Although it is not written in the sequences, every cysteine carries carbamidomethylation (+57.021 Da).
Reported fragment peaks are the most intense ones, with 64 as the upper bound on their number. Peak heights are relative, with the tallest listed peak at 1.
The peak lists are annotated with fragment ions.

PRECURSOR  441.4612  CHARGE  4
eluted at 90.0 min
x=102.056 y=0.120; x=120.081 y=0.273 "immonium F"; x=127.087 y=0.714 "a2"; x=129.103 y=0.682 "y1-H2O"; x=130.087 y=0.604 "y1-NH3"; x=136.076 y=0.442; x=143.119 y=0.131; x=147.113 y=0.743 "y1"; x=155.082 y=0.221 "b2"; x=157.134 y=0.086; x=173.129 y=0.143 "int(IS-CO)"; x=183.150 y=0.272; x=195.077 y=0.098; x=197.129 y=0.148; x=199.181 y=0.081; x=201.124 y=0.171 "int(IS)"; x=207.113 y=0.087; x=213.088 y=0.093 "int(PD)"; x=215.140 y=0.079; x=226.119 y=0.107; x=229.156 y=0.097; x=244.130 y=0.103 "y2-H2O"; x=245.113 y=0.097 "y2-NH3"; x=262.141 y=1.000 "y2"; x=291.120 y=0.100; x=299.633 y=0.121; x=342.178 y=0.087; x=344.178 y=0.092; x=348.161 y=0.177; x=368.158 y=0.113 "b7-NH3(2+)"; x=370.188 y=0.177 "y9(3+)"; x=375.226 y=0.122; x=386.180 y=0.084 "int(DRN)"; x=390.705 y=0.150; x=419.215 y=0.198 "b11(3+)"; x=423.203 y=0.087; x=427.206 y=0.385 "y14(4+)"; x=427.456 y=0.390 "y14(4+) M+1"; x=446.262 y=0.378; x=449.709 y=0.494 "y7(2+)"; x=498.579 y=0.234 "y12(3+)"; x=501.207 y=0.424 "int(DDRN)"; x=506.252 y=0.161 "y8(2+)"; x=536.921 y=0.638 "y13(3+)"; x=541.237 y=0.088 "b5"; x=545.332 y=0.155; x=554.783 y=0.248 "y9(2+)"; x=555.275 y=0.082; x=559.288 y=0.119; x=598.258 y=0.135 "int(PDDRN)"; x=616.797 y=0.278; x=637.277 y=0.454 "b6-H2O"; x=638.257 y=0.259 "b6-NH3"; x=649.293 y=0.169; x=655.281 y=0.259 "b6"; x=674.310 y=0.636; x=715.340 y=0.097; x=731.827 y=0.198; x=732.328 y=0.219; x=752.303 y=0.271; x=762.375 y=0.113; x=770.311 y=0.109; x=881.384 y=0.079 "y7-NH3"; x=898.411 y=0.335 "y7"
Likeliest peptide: GPDDRNPISFRMDDK
How sure: 0.99
Modifications: none
Observed mass: 1761.816 Da

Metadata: The sample material stems from Homo sapiens. Conditions of this sample: material: colorectal tissue, microdissected cells (FFPE); clinical group: adenoma. Digestion was done with trypsin. Tandem mass spectra were obtained by HCD.